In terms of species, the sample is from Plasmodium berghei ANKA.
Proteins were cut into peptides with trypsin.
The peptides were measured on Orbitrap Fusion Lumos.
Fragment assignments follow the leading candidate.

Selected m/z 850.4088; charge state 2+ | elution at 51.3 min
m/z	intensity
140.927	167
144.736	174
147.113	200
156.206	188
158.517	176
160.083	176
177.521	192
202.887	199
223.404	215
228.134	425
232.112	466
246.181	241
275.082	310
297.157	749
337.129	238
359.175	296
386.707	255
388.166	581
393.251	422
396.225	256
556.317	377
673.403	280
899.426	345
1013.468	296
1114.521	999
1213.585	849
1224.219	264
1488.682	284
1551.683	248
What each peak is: 147.113 = y1; 228.134 = b2; 246.181 = y2; 275.082 = int NC[+57.0215]; 359.175 = int C[+57.0215]VV; 388.166 = b3; 393.251 = y3; 556.317 = y4; 899.426 = y7; 1013.468 = y8; 1114.521 = y9; 1213.585 = y10
Matches: {"INC[+57.0215]VVTNNNDYFVK": "99%"}
Modified residues: carbamidomethylation on C3
Calculated monoisotopic mass: 1698.8036 Da
Precursor error: -0.3 ppm
Matched intensity: 54%
Cleavages seen: 10 of 13
Protein's organism: Plasmodium berghei
Residues the ladder does not order: I1-N2, N8-D10